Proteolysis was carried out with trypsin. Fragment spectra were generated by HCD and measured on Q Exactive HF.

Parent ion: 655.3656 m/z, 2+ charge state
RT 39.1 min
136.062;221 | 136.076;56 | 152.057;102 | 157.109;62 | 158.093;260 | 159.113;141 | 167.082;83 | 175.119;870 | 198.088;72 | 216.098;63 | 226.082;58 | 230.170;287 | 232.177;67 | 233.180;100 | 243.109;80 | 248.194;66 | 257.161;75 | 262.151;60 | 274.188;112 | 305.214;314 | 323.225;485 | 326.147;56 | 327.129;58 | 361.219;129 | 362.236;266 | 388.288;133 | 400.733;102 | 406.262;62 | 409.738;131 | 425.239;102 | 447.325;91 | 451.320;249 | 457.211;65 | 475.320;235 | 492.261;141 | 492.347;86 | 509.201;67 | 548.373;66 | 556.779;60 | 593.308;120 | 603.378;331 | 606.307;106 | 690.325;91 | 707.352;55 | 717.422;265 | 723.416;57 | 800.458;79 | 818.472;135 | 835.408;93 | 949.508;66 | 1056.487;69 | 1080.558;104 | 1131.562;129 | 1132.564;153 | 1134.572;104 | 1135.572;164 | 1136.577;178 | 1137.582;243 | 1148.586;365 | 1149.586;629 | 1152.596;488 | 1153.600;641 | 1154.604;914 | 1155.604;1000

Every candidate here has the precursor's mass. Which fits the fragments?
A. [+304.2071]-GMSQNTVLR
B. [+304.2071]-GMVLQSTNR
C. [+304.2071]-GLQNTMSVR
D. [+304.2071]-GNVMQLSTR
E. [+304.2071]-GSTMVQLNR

The answer is C.

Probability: 0.99
Fragment matches: 157.109 -> y1-H2O, 158.093 -> y1-NH3, 175.119 -> y1, 257.161 -> y2-NH3, 274.188 -> y2, 305.214 -> intact tag, 361.219 -> y3, 362.236 -> b1, 447.325 -> a2, 475.320 -> b2, 492.261 -> y4, 593.308 -> y5, 603.378 -> b3, 690.325 -> y6-NH3, 707.352 -> y6, 717.422 -> b4, 800.458 -> b5-H2O, 818.472 -> b5, 835.408 -> y7, 949.508 -> b6